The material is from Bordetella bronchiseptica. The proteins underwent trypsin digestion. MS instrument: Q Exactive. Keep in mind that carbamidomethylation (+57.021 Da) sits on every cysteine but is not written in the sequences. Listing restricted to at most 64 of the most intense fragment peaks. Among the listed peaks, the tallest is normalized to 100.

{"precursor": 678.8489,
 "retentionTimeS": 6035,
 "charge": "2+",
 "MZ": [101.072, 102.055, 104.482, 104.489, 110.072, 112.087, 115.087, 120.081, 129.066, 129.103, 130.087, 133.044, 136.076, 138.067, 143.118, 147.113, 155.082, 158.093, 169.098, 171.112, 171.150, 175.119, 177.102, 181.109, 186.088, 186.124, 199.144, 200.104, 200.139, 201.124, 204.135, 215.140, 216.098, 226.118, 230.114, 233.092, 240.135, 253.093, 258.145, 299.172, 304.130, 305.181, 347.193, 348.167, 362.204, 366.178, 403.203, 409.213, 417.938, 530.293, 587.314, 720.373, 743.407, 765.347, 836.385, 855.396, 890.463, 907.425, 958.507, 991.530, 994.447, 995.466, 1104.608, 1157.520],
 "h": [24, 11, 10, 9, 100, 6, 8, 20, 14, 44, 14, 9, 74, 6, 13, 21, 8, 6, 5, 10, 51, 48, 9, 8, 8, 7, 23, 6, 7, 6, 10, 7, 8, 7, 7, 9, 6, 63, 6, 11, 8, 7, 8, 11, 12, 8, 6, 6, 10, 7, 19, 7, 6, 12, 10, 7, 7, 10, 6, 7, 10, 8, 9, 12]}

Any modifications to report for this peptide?
Modifications to report: none.

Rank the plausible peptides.
HDITFGVGPAGTGK [confident, 99%]

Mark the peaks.
- 110.072: H immonium
- 120.081: F immonium
- 129.103: y1-H2O
- 130.087: y1-NH3
- 147.113: y1
- 186.124: y2-H2O
- 204.135: y2
- 216.098: internal GTG
- 226.118: internal GPA
- 230.114: internal AGT
- 253.093: b2
- 305.181: y3
- 348.167: b3-H2O
- 362.204: y4
- 366.178: b3
- 530.293: y6
- 587.314: y7
- 743.407: y9
- 890.463: y10
- 991.530: y11
- 1104.608: y12

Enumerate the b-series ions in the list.
b2 and b3.